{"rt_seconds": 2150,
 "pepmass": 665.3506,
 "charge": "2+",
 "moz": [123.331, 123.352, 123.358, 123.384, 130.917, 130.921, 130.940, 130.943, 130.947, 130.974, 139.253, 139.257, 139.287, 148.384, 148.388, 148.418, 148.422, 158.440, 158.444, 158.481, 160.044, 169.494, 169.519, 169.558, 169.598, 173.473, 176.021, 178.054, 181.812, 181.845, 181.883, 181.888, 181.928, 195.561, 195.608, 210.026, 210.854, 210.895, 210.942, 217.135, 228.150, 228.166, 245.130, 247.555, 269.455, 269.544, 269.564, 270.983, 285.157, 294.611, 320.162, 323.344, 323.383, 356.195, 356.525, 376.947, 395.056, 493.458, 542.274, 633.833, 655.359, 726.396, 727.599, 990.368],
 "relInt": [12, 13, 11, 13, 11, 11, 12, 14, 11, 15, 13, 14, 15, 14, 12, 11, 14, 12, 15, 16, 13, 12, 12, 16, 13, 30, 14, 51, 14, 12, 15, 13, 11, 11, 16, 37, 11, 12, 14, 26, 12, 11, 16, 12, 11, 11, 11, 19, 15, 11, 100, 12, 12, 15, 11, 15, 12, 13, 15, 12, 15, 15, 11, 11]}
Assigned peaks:
| m/z | ion |
|---|---|
| 320.162 | y3 +PFG |
| 285.157 | b3 +VGQ |
| 542.274 | b5 +WA |
| 655.359 | b6 +I |
| 726.396 | b7 +A |
Proposed sequence: VGQWAIAIGNPFG
Est. probability: 0.80
Lower-ranked matches: other, probability 0.20
Observed mass: 1328.687 Da

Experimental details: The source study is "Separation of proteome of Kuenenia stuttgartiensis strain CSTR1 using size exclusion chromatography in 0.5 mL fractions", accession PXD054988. Biological source: Candidatus Kuenenia stuttgartensis. Experimental condition: run type: fraction series; strain: CSTR1; material: cell extract; extract: size exclusion fraction F17 (0.5 mL); fraction: F17. Proteins were subjected to digestion with trypsin. Instrument = Orbitrap Fusion; fragmentation = HCD.